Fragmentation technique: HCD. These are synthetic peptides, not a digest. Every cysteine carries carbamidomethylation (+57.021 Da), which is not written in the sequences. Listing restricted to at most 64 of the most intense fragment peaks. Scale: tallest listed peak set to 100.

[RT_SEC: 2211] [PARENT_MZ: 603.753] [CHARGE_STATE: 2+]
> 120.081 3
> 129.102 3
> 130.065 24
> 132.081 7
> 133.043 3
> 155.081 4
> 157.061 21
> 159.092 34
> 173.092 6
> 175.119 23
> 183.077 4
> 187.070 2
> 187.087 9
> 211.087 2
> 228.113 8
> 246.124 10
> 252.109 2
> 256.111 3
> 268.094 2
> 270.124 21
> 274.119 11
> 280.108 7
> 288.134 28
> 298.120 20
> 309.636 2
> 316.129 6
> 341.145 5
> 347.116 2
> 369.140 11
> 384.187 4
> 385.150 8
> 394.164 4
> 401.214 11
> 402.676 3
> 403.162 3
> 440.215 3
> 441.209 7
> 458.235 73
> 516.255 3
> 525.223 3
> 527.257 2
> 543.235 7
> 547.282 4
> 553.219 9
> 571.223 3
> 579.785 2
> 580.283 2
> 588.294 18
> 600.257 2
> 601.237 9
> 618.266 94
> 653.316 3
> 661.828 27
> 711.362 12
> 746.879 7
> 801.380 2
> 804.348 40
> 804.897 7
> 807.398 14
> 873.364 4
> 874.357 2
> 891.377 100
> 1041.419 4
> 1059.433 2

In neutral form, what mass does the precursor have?
1205.491 Da, which is the difference m/z − 1.00728 multiplied by 2.

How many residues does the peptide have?
Its length is 9 residues.

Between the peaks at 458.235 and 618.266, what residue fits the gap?
The step is 160.031; cysteine (C) with carbamidomethylation has residue mass 160.031 and matches it.

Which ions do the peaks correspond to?
y1 +R	175.119
y3 +PE	401.214
y4 +G	458.235
y5 +C	618.266
y5^2	309.636
y6 +W	804.348
y6^2	402.676
y7 +S	891.377
b2 +EW	316.129
b3 +S	403.162
y3-NH3	384.187
y4-NH3	441.209
y5-H2O	600.257
y5-NH3	601.237
y6-NH3^2	394.164
y7-H2O	873.364
y7-NH3	874.357
b2-H2O	298.120
b3-H2O	385.150
a2	288.134
internal GP	155.081
internal WS-CO	246.124
internal WS	274.119
internal WC	347.116
immonium C(cam)	133.043
immonium W	159.092

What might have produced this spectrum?
1. EWSWCGPER: confident, 99%

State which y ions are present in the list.
y1, y3, y4, y5, y6 and y7.

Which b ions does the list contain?
b2 and b3.